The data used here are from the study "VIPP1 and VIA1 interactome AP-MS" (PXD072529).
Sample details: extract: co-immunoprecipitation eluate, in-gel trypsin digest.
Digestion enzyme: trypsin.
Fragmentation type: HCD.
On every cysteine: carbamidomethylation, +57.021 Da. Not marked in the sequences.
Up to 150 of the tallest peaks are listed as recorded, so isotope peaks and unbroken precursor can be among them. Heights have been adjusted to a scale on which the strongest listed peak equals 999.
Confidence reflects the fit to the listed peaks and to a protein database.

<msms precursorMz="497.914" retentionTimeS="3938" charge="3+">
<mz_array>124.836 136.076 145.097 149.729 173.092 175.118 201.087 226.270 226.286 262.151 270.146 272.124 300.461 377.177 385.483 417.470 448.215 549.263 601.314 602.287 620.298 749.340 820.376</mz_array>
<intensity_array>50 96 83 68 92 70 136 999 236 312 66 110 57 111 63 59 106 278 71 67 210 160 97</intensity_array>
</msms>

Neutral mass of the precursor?
Using (m/z − 1.00728) × 3, the mass is 1490.720 Da.

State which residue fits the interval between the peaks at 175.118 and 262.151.
Gap of 87.033 observed, consistent with residue mass 87.032 for serine (S).

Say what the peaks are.
175.118: y1 | 262.151: y2 | 377.177: y3 | 448.215: y4 | 549.263: y5 | 620.298: y6 | 749.340: y7 | 820.376: y8 | 601.314: b6 | 602.287: y6-H2O | 270.146: b3-H2O | 145.097: internal-AT-CO | 173.092: internal-AT | 201.087: internal-AE | 272.124: internal-AEA

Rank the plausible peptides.
VSTLAEAAEATADSR - confident

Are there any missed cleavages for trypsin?
Missed cleavages: none.